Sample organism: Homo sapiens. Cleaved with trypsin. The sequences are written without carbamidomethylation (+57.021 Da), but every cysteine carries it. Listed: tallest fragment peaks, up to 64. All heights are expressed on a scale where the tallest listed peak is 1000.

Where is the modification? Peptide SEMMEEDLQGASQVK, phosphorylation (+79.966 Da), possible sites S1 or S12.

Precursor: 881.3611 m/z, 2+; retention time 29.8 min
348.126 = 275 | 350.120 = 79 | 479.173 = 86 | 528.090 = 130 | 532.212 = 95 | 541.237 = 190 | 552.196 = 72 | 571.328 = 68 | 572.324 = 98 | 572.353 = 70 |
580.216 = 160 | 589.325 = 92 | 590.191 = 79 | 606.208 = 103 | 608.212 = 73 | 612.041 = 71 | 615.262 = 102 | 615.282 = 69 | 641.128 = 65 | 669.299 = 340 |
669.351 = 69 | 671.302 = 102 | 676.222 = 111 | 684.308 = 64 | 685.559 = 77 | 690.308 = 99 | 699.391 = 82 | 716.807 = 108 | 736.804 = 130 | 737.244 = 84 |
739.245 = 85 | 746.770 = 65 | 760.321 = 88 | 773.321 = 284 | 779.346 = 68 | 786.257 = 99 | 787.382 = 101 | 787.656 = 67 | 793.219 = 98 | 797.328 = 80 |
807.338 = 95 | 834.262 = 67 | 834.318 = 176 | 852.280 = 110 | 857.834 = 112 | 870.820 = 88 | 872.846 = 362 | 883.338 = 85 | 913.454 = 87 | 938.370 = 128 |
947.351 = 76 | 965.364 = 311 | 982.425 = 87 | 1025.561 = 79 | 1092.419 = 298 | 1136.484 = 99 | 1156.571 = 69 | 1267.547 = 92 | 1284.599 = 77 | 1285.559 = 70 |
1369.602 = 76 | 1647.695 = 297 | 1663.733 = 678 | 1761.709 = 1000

y6 at 669.299, y13^2 at 773.321 and b8 at 965.364 can be explained by S12 but not by S1. The modification is on S12: SEMMEEDLQGAS(+79.97)QVK.

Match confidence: secure, 99%
Peaks accounted for:
ion	m/z
b3	348.13
y4	541.24
y6-98	571.33
a5	580.22
b5-18	590.19
b5	608.21
y6	669.30
y7-98	699.39
b6	737.24
y13^2	773.32
y7-18	779.35
b7-18	834.26
b7	852.28
p-17^2	872.85
b8-18	947.35
b8	965.36
y10-18	1136.48
p	1761.71